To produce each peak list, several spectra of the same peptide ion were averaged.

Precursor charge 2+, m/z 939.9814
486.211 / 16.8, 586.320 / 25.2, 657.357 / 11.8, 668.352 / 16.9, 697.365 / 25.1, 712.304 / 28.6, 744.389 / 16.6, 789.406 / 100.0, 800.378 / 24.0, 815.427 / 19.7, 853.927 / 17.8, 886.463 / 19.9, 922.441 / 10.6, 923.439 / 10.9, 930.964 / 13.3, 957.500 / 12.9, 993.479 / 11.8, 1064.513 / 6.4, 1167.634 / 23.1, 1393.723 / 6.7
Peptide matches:
* ATEPSPEPLAAASAPTAAAR | 0.99
Calculated monoisotopic mass: 1877.9483 Da
Cleavages seen: 10 of 19
Residues the ladder does not order: A1-T2, P4-S5, P6-E7, P8-L9, P15-R20
Peak annotations: 486.21 b5; 586.32 y6; 657.36 y7; 697.37 y15 2+; 712.30 b7; 744.39 y8; 789.41 y17 2+; 815.43 y9; 853.93 y18 2+; 886.46 y10; 922.44 b9; 923.44 b9 M+1; 930.96 prec-H2O 2+; 957.50 y11; 993.48 b10; 1064.51 b11; 1167.63 y13; 1393.72 y15

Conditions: Biological source: Zea mays. Fragmentation: CID.